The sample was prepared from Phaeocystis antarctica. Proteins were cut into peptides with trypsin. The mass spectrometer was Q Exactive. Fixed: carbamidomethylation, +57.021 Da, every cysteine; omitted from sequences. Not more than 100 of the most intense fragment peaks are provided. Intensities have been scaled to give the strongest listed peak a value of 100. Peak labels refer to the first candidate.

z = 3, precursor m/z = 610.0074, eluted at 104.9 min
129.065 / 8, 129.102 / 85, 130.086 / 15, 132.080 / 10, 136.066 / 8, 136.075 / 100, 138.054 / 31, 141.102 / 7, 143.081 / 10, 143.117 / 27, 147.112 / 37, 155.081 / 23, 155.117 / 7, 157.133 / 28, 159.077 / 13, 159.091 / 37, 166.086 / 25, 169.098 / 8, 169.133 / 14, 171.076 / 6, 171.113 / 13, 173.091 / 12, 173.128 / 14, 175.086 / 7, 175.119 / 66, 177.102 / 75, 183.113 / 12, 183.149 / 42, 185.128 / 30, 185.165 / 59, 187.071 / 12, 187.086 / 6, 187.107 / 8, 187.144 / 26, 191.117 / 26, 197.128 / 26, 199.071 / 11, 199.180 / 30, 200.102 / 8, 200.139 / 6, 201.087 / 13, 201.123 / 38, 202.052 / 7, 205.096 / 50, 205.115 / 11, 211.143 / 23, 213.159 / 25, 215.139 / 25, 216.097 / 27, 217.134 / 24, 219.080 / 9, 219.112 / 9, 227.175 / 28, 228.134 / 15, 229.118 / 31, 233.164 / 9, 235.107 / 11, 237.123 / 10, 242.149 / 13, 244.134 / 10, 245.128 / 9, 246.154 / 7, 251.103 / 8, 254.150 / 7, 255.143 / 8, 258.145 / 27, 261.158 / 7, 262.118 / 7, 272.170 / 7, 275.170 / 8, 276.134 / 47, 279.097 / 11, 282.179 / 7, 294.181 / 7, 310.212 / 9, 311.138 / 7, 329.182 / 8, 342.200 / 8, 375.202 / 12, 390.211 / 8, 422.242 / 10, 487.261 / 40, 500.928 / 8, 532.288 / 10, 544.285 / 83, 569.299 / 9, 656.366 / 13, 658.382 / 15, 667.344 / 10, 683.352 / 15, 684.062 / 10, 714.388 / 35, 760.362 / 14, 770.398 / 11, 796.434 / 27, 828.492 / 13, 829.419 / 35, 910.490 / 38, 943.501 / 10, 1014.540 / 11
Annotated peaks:
  175.119 y1
  185.165 a2
  213.159 b2
  244.134 y4++
  245.128 y2-NH3
  282.179 b3-H2O
  329.182 y6++
  390.211 y3
  487.261 y4
  544.285 y5
  714.388 y7
  829.419 y8
Sequence: IVSQLLTLMDGLGPQSR
Estimated confidence: 0.99
Explained intensity: 19%
Cleavages seen: 8 of 16
From protein: Vesicle-fusing ATPase (PANT1444_LOCUS8170, A0A7S0HIX5)
Location: 317-333
Observed mass: 1827.000 Da